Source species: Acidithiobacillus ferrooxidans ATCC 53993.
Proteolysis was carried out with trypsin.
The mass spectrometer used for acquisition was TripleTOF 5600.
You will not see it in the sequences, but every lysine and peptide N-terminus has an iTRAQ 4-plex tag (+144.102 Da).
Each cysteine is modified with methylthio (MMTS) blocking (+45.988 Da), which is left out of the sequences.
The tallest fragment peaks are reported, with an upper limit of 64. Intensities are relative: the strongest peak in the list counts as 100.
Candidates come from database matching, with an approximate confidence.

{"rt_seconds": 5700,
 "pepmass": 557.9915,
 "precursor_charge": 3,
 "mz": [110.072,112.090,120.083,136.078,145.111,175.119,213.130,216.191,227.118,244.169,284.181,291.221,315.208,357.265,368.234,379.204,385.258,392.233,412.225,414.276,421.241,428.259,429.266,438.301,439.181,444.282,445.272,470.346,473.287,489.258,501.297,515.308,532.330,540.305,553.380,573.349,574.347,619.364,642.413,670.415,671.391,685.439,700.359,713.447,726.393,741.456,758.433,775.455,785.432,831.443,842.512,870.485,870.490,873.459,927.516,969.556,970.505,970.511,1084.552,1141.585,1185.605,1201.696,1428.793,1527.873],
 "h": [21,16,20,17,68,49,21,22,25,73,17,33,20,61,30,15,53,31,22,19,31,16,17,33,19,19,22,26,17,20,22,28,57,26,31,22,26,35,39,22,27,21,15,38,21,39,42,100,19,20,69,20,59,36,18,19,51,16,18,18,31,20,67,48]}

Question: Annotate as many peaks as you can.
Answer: 775.455 -> y6, 145.111 -> intact tag, 1428.793 -> y12, 357.265 -> b2, 532.330 -> y4, 385.258 -> y3, 175.119 -> y1, 758.433 -> y6-NH3, 873.459 -> y7-NH3, 1185.605 -> y10-NH3, 553.380 -> b4-H2O, 368.234 -> y3-NH3, 515.308 -> y4-NH3, 671.391 -> y5-NH3, 470.346 -> b3, 685.439 -> b5, 120.083 -> imm(F), 1084.552 -> y9-NH3, 970.511 -> y8-NH3

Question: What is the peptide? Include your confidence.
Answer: VLITNPDSRFPLR [99%]

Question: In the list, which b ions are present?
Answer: b2, b3 and b5.

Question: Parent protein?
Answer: HlyD family secretion protein (DN052_06915, A0A2W1KJT2), residues 300 to 312.

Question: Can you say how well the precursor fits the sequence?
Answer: Calculated m/z: 557.9936; error: -3.8 ppm.

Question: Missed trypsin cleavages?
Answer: n = 1; after R9.